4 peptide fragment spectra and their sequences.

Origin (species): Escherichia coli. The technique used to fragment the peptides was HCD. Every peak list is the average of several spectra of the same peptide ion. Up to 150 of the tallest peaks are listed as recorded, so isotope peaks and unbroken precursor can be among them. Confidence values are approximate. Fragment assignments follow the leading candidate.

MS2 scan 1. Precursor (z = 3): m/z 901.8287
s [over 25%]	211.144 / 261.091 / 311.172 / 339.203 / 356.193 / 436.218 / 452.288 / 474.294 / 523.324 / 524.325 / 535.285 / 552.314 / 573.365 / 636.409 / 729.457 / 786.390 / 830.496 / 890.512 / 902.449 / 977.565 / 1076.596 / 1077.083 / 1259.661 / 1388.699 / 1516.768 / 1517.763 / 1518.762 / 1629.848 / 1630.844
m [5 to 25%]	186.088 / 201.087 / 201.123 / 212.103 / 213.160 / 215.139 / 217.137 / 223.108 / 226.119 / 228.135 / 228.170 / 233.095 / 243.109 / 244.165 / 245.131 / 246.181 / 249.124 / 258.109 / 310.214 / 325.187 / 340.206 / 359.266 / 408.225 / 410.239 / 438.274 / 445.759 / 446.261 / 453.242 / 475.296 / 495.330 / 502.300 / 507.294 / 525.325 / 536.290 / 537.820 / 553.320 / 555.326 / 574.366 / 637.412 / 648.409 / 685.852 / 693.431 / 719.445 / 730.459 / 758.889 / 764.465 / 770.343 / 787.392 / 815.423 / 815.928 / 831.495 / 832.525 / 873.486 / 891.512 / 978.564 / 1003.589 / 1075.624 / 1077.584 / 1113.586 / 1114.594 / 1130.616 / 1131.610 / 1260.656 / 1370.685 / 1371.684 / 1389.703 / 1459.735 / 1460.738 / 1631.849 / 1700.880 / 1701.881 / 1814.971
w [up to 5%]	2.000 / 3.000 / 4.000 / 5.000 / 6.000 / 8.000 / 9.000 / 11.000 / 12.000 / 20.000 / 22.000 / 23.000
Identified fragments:
m/z 186.088: AN internal
m/z 201.087: AE internal
m/z 211.144: PL internal
m/z 212.103: NP internal
m/z 213.160: LV internal
m/z 228.170: y2-18
m/z 243.109: GAN internal
m/z 246.181: y2
m/z 249.124: FT internal
m/z 258.109: GAE internal
m/z 310.214: VPL internal
m/z 311.172: NPV internal
m/z 339.203: PLQ internal
m/z 340.206: PLQ internal+i
m/z 356.193: b4
m/z 359.266: y3
m/z 408.225: NPVP internal
m/z 436.218: b5-17
m/z 438.274: VPLQ internal
m/z 452.288: PLQL internal
m/z 453.242: b5
m/z 474.294: y4
m/z 475.296: y4+i
m/z 523.324: PLQLA internal
m/z 524.325: a6
m/z 525.325: a6+i
m/z 535.285: b6-17
m/z 536.290: b6-17+i
m/z 552.314: b6
m/z 553.320: b6+i
m/z 573.365: y5
m/z 574.366: y5+i
m/z 636.409: PLQLAI internal
m/z 637.412: PLQLAI internal+i
m/z 648.409: PVPLQL internal
m/z 685.852: y12-18^2
m/z 729.457: y7
m/z 730.459: y7+i
m/z 758.889: y14^2
m/z 815.423: y15^2
m/z 815.928: y15^2+i
m/z 830.496: y8
m/z 831.495: y8+i
m/z 873.486: b9-17
m/z 890.512: b9
m/z 891.512: b9+i
m/z 977.565: y9
m/z 978.564: y9+i
m/z 1003.589: b10
m/z 1076.596: y20^2
m/z 1077.083: y20^2+i
m/z 1077.584: y20^2+2i
m/z 1113.586: y10-17
m/z 1114.594: y10-17+i
m/z 1130.616: y10
m/z 1131.610: y10+i
m/z 1259.661: y11
m/z 1260.656: y11+i
m/z 1370.685: y12-18
m/z 1371.684: y12-18+i
m/z 1388.699: y12
m/z 1389.703: y12+i
m/z 1459.735: y13
m/z 1460.738: y13+i
m/z 1516.768: y14
m/z 1517.763: y14+i
m/z 1518.762: y14+2i
m/z 1629.848: y15
m/z 1630.844: y15+i
m/z 1631.849: y15+2i
m/z 1700.880: y16
m/z 1701.881: y16+i
Matches:
1) LGANPVPLQLAIGAEEH(+15.99)FTGVVDLVK (99%)

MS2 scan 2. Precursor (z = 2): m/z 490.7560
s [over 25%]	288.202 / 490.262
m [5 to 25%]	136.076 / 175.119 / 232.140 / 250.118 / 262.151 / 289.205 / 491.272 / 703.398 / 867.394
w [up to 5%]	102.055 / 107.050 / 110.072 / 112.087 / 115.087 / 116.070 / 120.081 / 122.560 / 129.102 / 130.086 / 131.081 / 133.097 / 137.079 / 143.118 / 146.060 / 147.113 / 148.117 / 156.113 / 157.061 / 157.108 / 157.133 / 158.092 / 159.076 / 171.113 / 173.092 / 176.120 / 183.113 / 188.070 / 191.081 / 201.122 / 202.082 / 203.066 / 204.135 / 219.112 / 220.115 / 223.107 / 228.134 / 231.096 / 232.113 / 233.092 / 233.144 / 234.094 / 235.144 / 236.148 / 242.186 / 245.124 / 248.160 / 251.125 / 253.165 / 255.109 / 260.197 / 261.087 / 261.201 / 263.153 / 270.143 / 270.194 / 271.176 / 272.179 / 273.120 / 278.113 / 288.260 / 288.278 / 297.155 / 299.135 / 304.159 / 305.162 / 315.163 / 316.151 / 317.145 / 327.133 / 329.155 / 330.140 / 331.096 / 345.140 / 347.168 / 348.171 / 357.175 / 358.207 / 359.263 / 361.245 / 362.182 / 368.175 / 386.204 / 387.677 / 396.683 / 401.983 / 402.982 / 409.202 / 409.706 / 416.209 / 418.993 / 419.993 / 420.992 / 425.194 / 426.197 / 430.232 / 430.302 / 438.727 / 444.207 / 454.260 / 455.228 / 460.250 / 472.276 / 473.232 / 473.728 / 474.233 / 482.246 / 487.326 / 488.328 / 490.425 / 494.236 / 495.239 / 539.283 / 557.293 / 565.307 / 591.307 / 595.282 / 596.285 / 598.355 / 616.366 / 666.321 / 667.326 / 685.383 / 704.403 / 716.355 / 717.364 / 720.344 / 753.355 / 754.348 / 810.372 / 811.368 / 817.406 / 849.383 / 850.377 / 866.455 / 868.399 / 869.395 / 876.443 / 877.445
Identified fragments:
m/z 102.055: E immonium
m/z 129.102: y1-18
m/z 130.086: y1-17
m/z 136.076: Y immonium
m/z 137.079: Y immonium+i
m/z 147.113: y1
m/z 148.117: y1+i
m/z 242.186: y2-18
m/z 250.118: a2
m/z 251.125: a2+i
m/z 260.197: y2
m/z 261.087: b2-17
m/z 261.201: y2+i
m/z 278.113: b2
m/z 359.263: y3
m/z 430.302: y4
m/z 482.246: precursor-17^2
m/z 487.326: y5
m/z 488.328: y5+i
m/z 598.355: y6-18
m/z 616.366: y6
m/z 685.383: y7-18
m/z 703.398: y7
m/z 704.403: y7+i
m/z 866.455: y8
Matches:
1) NYSEGAVIK (99%)

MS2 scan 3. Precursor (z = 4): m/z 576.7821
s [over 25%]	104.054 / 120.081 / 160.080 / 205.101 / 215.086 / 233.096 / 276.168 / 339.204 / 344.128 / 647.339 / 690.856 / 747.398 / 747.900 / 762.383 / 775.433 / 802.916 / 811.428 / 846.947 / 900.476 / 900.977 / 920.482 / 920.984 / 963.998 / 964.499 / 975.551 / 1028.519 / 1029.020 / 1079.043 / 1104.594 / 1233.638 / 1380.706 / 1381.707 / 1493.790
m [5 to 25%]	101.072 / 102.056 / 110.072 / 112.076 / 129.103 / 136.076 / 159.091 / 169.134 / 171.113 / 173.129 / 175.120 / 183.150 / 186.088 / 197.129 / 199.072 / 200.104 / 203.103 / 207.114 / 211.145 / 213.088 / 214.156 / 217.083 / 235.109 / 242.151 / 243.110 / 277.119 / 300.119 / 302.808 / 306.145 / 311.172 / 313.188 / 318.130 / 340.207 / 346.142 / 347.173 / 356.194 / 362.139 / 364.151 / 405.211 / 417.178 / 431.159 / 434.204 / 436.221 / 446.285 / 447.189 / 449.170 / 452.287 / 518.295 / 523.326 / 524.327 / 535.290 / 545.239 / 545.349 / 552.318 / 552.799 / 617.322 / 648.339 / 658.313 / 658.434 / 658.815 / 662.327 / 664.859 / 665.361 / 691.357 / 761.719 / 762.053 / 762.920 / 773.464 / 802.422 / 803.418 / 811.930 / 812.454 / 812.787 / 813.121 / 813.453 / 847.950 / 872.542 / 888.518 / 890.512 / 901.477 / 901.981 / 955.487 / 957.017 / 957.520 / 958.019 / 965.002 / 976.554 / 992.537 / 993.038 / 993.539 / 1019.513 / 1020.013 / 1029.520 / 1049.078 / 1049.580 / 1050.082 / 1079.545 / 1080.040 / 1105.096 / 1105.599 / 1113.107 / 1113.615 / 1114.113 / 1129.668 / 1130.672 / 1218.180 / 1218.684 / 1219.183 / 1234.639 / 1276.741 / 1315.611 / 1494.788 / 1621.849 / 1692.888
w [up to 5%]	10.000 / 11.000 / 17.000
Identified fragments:
m/z 101.072: Q immonium
m/z 102.056: E immonium
m/z 104.054: M immonium
m/z 120.081: F immonium
m/z 175.120: y1
m/z 199.072: ES-18 internal
m/z 200.104: AQ internal
m/z 207.114: SF-28 internal
m/z 214.156: QL-28 internal
m/z 217.083: ES internal
m/z 235.109: SF internal
m/z 242.151: QL internal
m/z 276.168: y2
m/z 277.119: FE internal
m/z 300.119: TES-18 internal
m/z 306.145: SFA internal
m/z 313.188: AQL internal
m/z 318.130: TES internal
m/z 346.142: ESF-18 internal
m/z 347.173: FAQ internal
m/z 364.151: ESF internal
m/z 405.211: y3
m/z 434.204: SFAQ internal
m/z 518.295: y4
m/z 552.799: y9^2
m/z 617.322: y10^2
m/z 647.339: y5
m/z 648.339: y5+i
m/z 690.856: y11^2
m/z 691.357: y11^2+i
m/z 747.398: y12^2
m/z 747.900: y12^2+i
m/z 775.433: y6
m/z 802.422: y13-18^2
m/z 802.916: y13-17^2
m/z 803.418: y13-17^2+i
m/z 811.428: y13^2
m/z 811.930: y13^2+i
m/z 846.947: y14^2
m/z 888.518: y7
m/z 920.482: y15^2
m/z 920.984: y15^2+i
m/z 955.487: y16-17^2
m/z 963.998: y16^2
m/z 964.499: y16^2+i
m/z 965.002: y16^2+2i
m/z 975.551: y8
m/z 976.554: y8+i
m/z 1019.513: y17-18^2
m/z 1020.013: y17-18^2+i
m/z 1028.519: y17^2
m/z 1029.020: y17^2+i
m/z 1029.520: y17^2+2i
m/z 1079.043: y18^2
m/z 1079.545: y18^2+i
m/z 1080.040: y18^2+2i
m/z 1104.594: y9
m/z 1105.599: y9+i
m/z 1233.638: y10
m/z 1234.639: y10+i
m/z 1380.706: y11
m/z 1381.707: y11+i
m/z 1493.790: y12
m/z 1494.788: y12+i
m/z 1621.849: y13
m/z 1692.888: y14
Matches:
1) M(+15.99)TESFAQLFEESLKEIETR (99%)

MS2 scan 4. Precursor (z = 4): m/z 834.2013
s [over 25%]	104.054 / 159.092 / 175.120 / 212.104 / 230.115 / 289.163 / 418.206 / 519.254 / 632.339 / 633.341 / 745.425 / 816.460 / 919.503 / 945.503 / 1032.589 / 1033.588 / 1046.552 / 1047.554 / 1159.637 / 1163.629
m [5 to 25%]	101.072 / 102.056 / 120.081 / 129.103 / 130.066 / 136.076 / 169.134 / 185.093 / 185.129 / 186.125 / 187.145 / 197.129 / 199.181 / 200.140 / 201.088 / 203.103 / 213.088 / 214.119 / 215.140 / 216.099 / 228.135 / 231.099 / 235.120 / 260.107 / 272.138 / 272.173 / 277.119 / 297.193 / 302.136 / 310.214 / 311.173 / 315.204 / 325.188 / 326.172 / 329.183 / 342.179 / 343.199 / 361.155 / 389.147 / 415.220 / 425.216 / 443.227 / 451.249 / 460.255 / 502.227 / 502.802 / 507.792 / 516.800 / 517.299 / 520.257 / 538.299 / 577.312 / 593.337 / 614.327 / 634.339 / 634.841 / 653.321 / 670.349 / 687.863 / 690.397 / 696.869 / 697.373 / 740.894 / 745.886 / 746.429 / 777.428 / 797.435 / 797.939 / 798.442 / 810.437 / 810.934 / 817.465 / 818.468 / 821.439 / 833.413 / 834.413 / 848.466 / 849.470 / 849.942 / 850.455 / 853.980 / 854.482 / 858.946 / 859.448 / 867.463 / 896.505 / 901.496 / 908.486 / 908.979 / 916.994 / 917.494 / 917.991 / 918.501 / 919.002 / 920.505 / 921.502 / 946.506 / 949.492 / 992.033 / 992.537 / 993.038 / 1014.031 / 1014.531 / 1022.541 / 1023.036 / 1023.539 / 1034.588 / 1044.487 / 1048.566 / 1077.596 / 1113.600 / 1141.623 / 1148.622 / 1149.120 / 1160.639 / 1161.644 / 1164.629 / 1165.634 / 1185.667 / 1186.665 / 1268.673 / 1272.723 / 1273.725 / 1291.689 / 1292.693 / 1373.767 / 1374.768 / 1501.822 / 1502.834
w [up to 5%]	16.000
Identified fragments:
m/z 101.072: a1
m/z 102.056: E immonium
m/z 104.054: M immonium
m/z 175.120: y1
m/z 185.093: PS internal
m/z 185.129: LA internal
m/z 186.125: NV-28 internal
m/z 187.145: TL-28 internal
m/z 197.129: TL-18 internal
m/z 200.140: NI-28 internal
m/z 201.088: EA internal
m/z 203.103: TE-28 internal
m/z 212.104: b2-18
m/z 213.088: TE-18 internal
m/z 214.119: NV internal
m/z 215.140: TL internal
m/z 216.099: TN internal
m/z 228.135: NI internal
m/z 230.115: b2
m/z 231.099: TE internal
m/z 260.107: MQ internal
m/z 272.138: y2-17
m/z 289.163: y2
m/z 302.136: TEA internal
m/z 311.173: TNI-18 internal
m/z 315.204: a3
m/z 325.188: b3-18
m/z 329.183: TNI internal
m/z 342.179: NIN internal
m/z 343.199: b3
m/z 361.155: MQT internal
m/z 415.220: LTEA internal
m/z 418.206: y3
m/z 443.227: TNIN internal
m/z 451.249: b9-18^2
m/z 460.255: b9^2
m/z 502.227: y4-17
m/z 507.792: b10-18^2
m/z 516.800: b10^2
m/z 517.299: b10^2+i
m/z 519.254: y4
m/z 520.257: y4+i
m/z 577.312: PSHLAA internal
m/z 614.327: y5-18
m/z 632.339: y5
m/z 633.341: y5+i
m/z 634.339: y5+2i
m/z 687.863: b13-18^2
m/z 696.869: b13^2
m/z 697.373: b13^2+i
m/z 745.425: y6
m/z 746.429: y6+i
m/z 777.428: b7
m/z 810.437: b15^2
m/z 810.934: b15^2+i
m/z 816.460: y7
m/z 817.465: y7+i
m/z 818.468: y7+2i
m/z 848.466: b8
m/z 849.470: b8+i
m/z 858.946: b16-17^2
m/z 859.448: b16-17^2+i
m/z 867.463: b16^2
m/z 901.496: b9-18
m/z 908.486: b17-17^2
m/z 908.979: b17-17^2+i
m/z 916.994: b17^2
m/z 917.494: b17^2+i
m/z 917.991: b17^2+2i
m/z 918.501: b17^2+3i
m/z 919.503: b9
m/z 920.505: b9+i
m/z 921.502: b9+2i
m/z 945.503: y8
m/z 946.506: y8+i
m/z 1022.541: b19-18^2
m/z 1023.036: b19-17^2
m/z 1023.539: b19-17^2+i
m/z 1032.589: b10
m/z 1033.588: b10+i
m/z 1034.588: b10+2i
m/z 1046.552: y9
m/z 1047.554: y9+i
m/z 1048.566: y9+2i
m/z 1141.623: y10-18
m/z 1159.637: y10
m/z 1160.639: y10+i
m/z 1161.644: y10+2i
m/z 1163.629: b11
m/z 1164.629: b11+i
m/z 1165.634: b11+2i
m/z 1272.723: y11
m/z 1273.725: y11+i
m/z 1291.689: b12
m/z 1292.693: b12+i
m/z 1373.767: y12
m/z 1374.768: y12+i
m/z 1501.822: y13
m/z 1502.834: y13+i
Matches:
1) (+71.04)-GTLPSHLAALMQTNINVQTLLTEAILTENR (99%)